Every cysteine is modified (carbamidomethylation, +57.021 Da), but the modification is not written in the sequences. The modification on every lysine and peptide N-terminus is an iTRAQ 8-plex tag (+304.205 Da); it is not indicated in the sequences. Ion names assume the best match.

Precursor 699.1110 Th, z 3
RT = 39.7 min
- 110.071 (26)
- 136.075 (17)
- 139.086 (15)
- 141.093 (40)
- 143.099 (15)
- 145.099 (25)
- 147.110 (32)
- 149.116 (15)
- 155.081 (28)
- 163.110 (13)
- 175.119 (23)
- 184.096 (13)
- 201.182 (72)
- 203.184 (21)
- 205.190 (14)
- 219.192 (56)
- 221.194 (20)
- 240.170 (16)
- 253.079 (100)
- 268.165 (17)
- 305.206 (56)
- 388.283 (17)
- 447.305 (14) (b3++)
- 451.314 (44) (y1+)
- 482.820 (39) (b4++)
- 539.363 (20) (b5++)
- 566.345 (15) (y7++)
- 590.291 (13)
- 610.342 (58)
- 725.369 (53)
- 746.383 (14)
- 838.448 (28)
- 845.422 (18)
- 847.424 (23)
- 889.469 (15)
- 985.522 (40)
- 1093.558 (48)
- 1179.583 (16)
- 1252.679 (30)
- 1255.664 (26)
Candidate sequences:
- KGVALPEVLEK 0.90
Modified residues: only the fixed ones | Precursor mass error: -3.3 ppm | Intensity explained: 11% | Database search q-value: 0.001 | Protein match: 10-formyltetrahydrofolate dehydrogenase (C7M84_014802, A0A3R7PD39) | Taxon: Penaeus vannamei

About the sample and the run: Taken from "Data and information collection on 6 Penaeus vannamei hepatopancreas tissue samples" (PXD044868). organism=Penaeus vannamei. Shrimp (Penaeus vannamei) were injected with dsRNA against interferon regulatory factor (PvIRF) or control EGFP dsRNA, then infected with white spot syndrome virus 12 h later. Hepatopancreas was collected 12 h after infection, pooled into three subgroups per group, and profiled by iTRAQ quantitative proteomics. Sample conditions: material: hepatopancreas; treatment: white spot syndrome virus infection; time: 12 h post infection. Digest: trypsin. MS/MS acquired on Q Exactive HF.